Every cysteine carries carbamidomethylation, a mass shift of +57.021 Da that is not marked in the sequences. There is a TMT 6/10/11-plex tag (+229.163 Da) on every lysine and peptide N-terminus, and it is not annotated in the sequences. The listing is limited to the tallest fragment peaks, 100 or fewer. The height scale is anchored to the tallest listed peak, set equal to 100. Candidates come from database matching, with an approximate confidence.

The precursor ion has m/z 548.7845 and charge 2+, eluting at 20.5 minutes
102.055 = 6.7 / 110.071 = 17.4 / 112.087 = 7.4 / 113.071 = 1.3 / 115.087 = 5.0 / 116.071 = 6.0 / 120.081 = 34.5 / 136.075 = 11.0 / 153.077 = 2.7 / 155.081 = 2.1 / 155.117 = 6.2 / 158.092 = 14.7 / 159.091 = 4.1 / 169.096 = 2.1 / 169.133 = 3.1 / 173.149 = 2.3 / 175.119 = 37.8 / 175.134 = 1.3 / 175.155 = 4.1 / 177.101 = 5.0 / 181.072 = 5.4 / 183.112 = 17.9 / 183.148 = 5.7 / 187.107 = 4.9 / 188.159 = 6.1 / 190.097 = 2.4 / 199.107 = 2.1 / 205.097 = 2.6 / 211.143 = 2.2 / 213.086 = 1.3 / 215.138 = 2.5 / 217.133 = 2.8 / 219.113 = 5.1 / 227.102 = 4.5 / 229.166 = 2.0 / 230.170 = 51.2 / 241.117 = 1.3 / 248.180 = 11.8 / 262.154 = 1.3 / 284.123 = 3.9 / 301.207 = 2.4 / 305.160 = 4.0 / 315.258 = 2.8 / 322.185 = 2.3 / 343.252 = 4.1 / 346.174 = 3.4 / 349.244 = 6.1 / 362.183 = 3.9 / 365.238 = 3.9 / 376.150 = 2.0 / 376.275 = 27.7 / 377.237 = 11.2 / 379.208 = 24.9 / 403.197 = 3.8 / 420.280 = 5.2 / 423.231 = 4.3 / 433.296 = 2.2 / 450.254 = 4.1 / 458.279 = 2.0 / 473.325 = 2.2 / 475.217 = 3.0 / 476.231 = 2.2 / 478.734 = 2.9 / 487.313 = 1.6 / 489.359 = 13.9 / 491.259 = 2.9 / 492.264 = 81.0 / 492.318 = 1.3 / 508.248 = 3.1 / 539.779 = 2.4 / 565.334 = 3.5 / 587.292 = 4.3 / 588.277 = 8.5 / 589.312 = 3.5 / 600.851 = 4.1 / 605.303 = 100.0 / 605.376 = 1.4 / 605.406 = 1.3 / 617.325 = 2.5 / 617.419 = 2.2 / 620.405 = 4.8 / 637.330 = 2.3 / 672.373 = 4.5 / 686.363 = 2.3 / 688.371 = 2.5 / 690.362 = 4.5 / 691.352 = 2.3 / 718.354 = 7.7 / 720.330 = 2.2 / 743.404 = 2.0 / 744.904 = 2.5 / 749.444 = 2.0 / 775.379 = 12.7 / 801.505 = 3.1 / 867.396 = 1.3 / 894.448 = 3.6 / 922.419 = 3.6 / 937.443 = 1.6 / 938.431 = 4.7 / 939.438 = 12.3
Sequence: FDPEGFR (confidence 0.99)
PTMs: only the fixed ones; Formula: C48[13C]4H74N11[15N]O14; Theoretical neutral mass: 1095.5552 Da; Mass error: -0.7 ppm; Intensity explained: 60%; Cleavages seen: 6 of 6; Observed mass: 1095.554 Da; Order not fixed by the main ion series: none
Peak labels:
102.055: imm(E)
112.087: imm(R-NH3)
120.081: imm(F)
158.092: y1-NH3
175.119: y1
177.101: int GF-CO
199.107: int PE-CO
205.097: int GF
213.086: int DP
227.102: int PE
230.170: tag ion
284.123: int PEG
305.160: y2-NH3
322.185: y2
349.244: a1
362.183: y3-NH3
377.237: b1
379.208: y3
492.264: b2
508.248: y4
539.779: precursor-H2O++
587.292: y5-H2O
588.277: y5-NH3
589.312: b3
605.303: y5
690.362: a4
718.354: b4
720.330: y6
775.379: b5

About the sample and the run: The sample was prepared from Qipengyuania flava. The study asks how the cold-seep bacterium Erythrobacter flavus 21-3, which lacks the Sox complex, oxidises thiosulfate and makes zero-valent sulfur. TMT proteomics compared cells grown in 2216E medium with or without 40 mM thiosulfate, harvested at 18 h and 36 h, in three biological replicates. Candidate genes were then tested with knockout mutants. The sample: strain: 21-3; genome: CP032228; material: cells; genotype: wild type; medium: 2216E marine broth in artificial seawater. The digesting enzyme was trypsin. Spectra were acquired by HCD fragmentation; the instrument was Q Exactive Plus.